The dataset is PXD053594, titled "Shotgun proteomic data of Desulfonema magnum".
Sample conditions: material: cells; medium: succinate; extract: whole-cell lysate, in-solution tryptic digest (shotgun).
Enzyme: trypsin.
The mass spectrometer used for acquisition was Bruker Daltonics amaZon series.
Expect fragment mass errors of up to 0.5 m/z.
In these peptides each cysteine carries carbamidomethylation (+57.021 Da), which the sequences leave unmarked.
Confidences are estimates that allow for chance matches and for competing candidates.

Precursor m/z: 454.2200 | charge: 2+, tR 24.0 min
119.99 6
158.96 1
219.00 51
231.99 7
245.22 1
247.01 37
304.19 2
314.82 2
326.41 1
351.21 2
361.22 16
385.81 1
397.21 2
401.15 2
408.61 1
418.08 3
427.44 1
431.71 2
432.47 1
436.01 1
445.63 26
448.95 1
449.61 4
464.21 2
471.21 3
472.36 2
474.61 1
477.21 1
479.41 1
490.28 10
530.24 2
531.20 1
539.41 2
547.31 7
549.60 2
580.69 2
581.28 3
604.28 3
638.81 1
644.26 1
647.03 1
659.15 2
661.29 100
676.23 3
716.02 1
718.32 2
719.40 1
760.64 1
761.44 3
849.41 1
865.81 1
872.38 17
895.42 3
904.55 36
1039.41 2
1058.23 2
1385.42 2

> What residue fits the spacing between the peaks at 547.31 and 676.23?
The residue mass of glutamate (E) is 129.04, which matches the gap of 128.92.

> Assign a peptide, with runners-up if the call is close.
FVGNEEGR
ID confidence: 99%

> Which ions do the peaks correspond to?
219.00 -> a2, 231.99 -> y2, 247.01 -> b2, 361.22 -> y3, 418.08 -> b4, 490.28 -> y4, 530.24 -> b5-17, 547.31 -> b5, 604.28 -> y5, 659.15 -> b6-17, 661.29 -> y6, 676.23 -> b6

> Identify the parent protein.
Glutamate synthase (NADPH), homotetrameric (dnm_073720, A0A975BU42), residues 350 to 357.

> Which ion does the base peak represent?
The peak at m/z 661.29 belongs to y6, i.e. the last 6 residues (GNEEGR), charge 1+.

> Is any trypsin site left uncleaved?
No missed cleavages.